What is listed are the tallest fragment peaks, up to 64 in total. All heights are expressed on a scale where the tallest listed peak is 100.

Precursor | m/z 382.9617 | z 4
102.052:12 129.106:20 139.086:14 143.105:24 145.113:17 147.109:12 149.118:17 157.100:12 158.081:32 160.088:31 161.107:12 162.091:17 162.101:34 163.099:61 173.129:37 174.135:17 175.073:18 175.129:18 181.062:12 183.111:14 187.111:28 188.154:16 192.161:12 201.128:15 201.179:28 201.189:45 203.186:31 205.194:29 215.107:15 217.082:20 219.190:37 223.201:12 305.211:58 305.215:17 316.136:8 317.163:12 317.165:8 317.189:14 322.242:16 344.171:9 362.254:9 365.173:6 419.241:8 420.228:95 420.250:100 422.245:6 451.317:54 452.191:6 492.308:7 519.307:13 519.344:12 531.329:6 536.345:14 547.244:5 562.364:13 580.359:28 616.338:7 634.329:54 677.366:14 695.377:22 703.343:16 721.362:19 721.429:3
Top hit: [iTRAQ8plex]-DVDSLDEK[iTRAQ8plex]
Confidence: confident, 99%
Explained intensity: 20% | Backbone bonds with an ion: 6 of 7 | Source protein: S100/CaBP-9k-type calcium binding subdomain domain-containing protein (FKBP1B, A0ABI7WVN8) | Organism: Felis catus | Precursor neutral mass: 1527.818 Da | Stretches of unproven order: D1-V2
Identified fragments: y1 +K[iTRAQ8plex] = 451.32; y2 +E = 580.36; y3 +D = 695.38; b2 +[iTRAQ8plex]-DV = 519.31; b3 +D = 634.33; b4 +S = 721.36; y3-18 = 677.37; b4-18 = 703.34; cleaved tag = 305.21

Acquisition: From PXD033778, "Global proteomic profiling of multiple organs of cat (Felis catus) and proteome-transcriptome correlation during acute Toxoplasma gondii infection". Sample from Felis catus. Sample conditions: time: 7 days post-infection. Protein digestion was performed with trypsin. Run on TripleTOF 5600.